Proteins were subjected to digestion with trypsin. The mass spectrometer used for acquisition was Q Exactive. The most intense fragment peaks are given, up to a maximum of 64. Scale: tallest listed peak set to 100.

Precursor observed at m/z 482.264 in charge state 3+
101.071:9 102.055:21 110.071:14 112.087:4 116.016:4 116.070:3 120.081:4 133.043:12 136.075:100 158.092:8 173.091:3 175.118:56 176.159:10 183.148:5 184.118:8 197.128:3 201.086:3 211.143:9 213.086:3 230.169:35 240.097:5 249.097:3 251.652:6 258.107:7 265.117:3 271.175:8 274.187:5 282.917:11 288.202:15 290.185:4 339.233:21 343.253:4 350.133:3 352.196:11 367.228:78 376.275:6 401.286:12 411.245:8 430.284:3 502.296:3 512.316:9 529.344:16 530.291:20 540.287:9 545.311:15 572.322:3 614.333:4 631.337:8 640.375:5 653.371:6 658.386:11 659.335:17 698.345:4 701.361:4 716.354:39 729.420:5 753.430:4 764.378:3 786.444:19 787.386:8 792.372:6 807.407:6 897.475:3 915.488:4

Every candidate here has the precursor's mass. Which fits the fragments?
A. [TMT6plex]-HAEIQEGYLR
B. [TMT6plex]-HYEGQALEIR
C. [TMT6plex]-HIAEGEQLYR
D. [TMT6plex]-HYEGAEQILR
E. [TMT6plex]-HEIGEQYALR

[TMT6plex]-HYEGAEQILR (D). The b and y ions that match come to 4 for A, 10 for B, 3 for C, 14 for D and 4 for E.

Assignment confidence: 99%
Fragment assignments: 175.12 (y(1)), 288.20 (y(2)), 401.29 (y(3)), 529.34 (y(4)), 658.39 (y(5)), 729.42 (y(6)), 786.44 (y(7)), 915.49 (y(8)), 367.23 (b(1)), 184.12 (b(1)++), 530.29 (b(2)), 659.34 (b(3)), 716.35 (b(4)), 787.39 (b(5)), 158.09 (y(1)-NH3), 271.18 (y(2)-NH3), 512.32 (y(4)-NH3), 640.38 (y(5)-H2O), 897.48 (y(8)-H2O), 698.35 (b(4)-H2O), 339.23 (a(1)), 502.30 (a(2)), 631.34 (a(3)), 173.09 (int. AE-CO), 201.09 (int. AE), 240.10 (int. EQ-H2O), 258.11 (int. EQ), 350.13 (int. YEG), 101.07 (imm Q), 102.06 (imm E), 110.07 (imm H), 112.09 (imm R-NH3), 136.08 (imm Y), 230.17 (intact tag)